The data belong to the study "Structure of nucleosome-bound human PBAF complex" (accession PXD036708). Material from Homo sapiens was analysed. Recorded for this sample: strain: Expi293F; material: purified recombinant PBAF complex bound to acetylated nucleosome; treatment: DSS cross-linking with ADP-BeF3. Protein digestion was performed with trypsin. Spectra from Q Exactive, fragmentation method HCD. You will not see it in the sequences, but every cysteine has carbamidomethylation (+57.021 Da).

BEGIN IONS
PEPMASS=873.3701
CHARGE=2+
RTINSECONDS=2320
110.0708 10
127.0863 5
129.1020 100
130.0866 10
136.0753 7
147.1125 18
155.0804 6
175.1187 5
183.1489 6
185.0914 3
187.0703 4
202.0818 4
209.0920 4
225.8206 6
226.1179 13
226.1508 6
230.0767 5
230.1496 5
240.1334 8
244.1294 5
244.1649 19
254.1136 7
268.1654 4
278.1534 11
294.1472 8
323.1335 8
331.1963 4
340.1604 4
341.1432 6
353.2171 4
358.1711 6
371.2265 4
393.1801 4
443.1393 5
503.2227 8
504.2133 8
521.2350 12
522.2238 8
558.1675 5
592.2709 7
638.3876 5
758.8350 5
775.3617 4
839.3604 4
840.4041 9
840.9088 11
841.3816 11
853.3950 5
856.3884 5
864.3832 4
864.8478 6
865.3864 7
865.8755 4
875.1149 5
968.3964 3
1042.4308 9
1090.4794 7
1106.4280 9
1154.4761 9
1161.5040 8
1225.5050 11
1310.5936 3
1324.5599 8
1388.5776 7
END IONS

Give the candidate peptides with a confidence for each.
NDKYAGEEGM[Oxidation]IEDMK
Probability: 99%

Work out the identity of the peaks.
129.10 y1-18, 130.09 y1-17, 136.08 Imm-Y, 147.11 y1, 202.08 a2, 230.08 b2, 278.15 y2, 340.16 b3-18, 341.14 b3-17, 358.17 b3, 393.18 y3, 503.22 b4-18, 504.21 b4-17, 521.24 b4, 522.22 y4, 592.27 b5, 758.84 y13^2, 775.36 y7-64, 839.36 y7, 968.40 y8, 1154.48 y10, 1161.50 y11-64, 1225.51 y11, 1388.58 y12

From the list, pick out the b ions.
b2, b3, b4 and b5.

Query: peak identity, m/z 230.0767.
Identity of m/z 230.0767: b2 - the first 2 residues (ND), charge 1+.

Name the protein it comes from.
Protein polybromo-1 (PBRM1, Q86U86), residues 577 to 591.

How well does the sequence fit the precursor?
Using the theoretical m/z of 873.3715, one obtains an error of -1.6 ppm.